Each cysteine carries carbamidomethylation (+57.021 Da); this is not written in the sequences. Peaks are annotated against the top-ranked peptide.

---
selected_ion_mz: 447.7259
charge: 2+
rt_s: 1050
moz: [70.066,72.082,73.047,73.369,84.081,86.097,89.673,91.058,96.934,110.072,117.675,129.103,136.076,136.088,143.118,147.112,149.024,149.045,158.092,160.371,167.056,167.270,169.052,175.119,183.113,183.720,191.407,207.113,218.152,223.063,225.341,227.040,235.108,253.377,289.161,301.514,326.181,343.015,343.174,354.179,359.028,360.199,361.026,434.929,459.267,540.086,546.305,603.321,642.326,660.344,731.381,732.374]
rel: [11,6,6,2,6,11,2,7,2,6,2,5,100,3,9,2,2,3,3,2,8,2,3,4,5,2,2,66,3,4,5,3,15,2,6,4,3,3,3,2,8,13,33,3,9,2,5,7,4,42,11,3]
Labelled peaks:
  175.119 y1
  289.161 y3
  360.199 y4
  459.267 y5
  546.305 y6
  603.321 y7
  660.344 y8
  731.381 y9
  235.108 b2
  158.092 y1-NH3
  343.174 y4-NH3
  642.326 y8-H2O
  207.113 a2
  72.082 Imm-V
  136.076 Imm-Y
Sequences that fit: {"YAGGSVAGGR": "99%"}
Molecular formula: C37H59N13O13
Theoretical neutral mass: 893.4355 Da
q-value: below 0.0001
Protein: non-specific serine/threonine protein kinase (OGH68_18945, A0ABY6IBL8)
Protein positions: 10-19
Species: Streptomyces peucetius
Observed mass: 893.437 Da
Order not shown by the fragments: none

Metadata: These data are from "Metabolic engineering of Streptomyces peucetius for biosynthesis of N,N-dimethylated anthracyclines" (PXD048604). Material from Streptomyces peucetius subsp. caesius was analysed. Protease used: trypsin. Mass spectrometer: Q Exactive HF. Fragmentation method: HCD.